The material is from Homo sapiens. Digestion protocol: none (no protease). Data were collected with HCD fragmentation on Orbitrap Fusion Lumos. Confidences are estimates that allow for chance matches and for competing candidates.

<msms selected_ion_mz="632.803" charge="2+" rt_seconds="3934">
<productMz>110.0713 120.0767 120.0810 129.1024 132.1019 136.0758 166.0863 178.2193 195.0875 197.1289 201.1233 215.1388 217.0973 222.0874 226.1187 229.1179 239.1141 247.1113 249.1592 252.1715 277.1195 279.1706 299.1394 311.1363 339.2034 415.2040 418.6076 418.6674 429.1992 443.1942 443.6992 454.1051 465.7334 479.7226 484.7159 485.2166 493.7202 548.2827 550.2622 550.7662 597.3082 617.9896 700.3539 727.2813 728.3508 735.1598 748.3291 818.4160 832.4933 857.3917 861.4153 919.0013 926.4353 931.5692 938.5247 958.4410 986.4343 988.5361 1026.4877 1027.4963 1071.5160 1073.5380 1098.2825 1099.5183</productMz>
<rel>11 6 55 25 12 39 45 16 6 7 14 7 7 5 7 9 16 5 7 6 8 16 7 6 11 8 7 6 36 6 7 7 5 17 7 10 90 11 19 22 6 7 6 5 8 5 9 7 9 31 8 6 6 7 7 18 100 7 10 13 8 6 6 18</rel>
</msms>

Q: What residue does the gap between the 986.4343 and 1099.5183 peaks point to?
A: They sit 113.0840 apart, and that matches leucine or isoleucine (L/I) (residue mass 113.0841).

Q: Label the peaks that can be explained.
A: immonium H 110.0713; immonium F 120.0810; y1 166.0863; b2 239.1141; internal FE 277.1195; y2 279.1706; b7^2 429.1992; b8-18^2 484.7159; b8^2 493.7202; b9^2 550.2622; b9^2 iso1 550.7662; a6 700.3539; b6 728.3508; b7 857.3917; a8 958.4410; b8 986.4343; y8 1026.4877; y8 iso1 1027.4963; a9 1071.5160; b9 1099.5183

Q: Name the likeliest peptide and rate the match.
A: THDRAFEELF
Chance of being right: 99%
Next best: none

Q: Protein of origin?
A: Engulfment and cell motility protein 2 (ELMO2, Q96JJ3), residues 440 to 449.